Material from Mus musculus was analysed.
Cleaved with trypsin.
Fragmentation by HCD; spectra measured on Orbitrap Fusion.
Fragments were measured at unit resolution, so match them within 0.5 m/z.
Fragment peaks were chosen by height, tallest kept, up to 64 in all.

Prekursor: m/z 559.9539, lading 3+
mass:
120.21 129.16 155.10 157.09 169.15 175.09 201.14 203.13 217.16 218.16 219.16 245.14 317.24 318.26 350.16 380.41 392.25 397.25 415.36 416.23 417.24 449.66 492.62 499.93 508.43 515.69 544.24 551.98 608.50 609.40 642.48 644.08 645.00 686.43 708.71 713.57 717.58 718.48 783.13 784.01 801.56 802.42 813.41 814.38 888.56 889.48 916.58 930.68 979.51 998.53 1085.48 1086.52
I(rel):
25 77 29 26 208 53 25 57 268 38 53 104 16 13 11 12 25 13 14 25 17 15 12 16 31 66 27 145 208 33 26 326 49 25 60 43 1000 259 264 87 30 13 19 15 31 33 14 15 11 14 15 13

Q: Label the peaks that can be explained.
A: {"y1": 175.09, "y9++": 508.43, "y10++": 551.98, "y11++": 608.50, "y12++": 644.08, "y13++": 717.58, "y14++": 783.13, "b2": 245.14, "b3": 392.25, "y1-H2O": 157.09, "b13-H2O++": 686.43, "a2": 217.16, "Imm-F": 120.21}

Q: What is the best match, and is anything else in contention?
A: {"IMFALSNAAGREQNR": "99%"}